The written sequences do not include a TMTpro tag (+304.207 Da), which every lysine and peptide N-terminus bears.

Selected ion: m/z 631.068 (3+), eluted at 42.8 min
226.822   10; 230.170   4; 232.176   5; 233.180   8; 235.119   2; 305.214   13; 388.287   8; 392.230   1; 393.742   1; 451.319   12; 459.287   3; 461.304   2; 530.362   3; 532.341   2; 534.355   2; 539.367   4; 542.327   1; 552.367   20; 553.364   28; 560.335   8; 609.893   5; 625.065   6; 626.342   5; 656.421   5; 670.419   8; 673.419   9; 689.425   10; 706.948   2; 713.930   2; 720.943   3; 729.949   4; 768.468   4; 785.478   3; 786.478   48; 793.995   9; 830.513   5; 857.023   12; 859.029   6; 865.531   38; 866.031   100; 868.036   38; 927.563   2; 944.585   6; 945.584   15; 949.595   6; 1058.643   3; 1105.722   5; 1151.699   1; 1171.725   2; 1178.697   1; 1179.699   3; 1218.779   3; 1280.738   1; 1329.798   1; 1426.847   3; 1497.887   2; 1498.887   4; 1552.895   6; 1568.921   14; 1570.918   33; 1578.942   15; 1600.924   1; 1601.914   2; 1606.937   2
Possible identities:
#1 PGTIKPHTK [99%]
Calculated mass: 1890.1873 Da
Cleavages seen: 7 of 8
Neutral mass: 1890.182 Da
Fragment annotation:
y4	786.478
b5++	553.364
y2	552.367
tag ion	305.214
y1	451.319
y3	689.425
b4	673.419
b3	560.335
b7++	670.419
precursor-H2O+++	625.065
y5++	609.893
b5	1105.722
y4-H2O	768.468
b8++	720.943
b2	459.287
y5	1218.779
y2-H2O	534.355
a3	532.341
y4++	393.742
b3-H2O	542.327

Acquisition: Protease for the digest: trypsin. MS instrument: Orbitrap Fusion Lumos.